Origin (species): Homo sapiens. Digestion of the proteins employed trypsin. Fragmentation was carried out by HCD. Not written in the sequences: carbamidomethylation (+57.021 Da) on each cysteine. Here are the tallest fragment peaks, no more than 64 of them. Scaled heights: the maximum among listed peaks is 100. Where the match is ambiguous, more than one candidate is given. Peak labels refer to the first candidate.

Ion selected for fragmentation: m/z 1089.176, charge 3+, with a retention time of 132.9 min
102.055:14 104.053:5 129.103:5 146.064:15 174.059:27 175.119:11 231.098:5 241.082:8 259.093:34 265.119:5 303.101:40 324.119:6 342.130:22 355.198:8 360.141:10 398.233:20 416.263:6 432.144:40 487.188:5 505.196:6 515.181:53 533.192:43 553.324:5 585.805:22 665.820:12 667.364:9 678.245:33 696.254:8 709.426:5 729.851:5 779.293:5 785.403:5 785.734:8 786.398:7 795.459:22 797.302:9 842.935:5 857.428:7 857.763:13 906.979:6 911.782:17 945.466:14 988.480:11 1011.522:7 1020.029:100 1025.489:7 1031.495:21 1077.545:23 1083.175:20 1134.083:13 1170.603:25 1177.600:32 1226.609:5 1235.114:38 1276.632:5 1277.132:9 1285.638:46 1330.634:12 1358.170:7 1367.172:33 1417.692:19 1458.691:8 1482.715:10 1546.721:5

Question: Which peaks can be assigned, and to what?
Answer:
immonium E 102.055
immonium M 104.053
a1 146.064
b1 174.059
y1 175.119
int ET 231.098
int EE-H2O 241.082
int EE 259.093
int TY 265.119
b2 303.101
int DPE-H2O 324.119
int DPE 342.130
int PEK 355.198
int EET 360.141
y6^2 398.233
y3 416.263
b3 432.144
a4 505.196
b4-H2O 515.181
b4 533.192
y4 553.324
y9^2 585.805
y10^2 665.820
y5 667.364
b5-H2O 678.245
b5 696.254
int PEKLLQ 709.426
y11^2 729.851
b6-H2O 779.293
y12^2 786.398
y6 795.459
b6 797.302
y13^2 842.935
y14^2 906.979
y23^3 945.466
y24^3 988.480
y16-NH3^2 1011.522
y16^2 1020.029
y25^3 1031.495
y17^2 1077.545
parent-H2O^3 1083.175
y18^2 1134.083
y9 1170.603
y19^2 1177.600
y20-NH3^2 1226.609
y20^2 1235.114
y21-H2O^2 1276.632
y21-NH3^2 1277.132
y21^2 1285.638
y10 1330.634
y22-H2O^2 1358.170
y22^2 1367.172
y23^2 1417.692
y11 1458.691

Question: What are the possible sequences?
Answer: [Acetyl]-MEETYTDSLDPEKLLQCPYDKNHQIR (99%)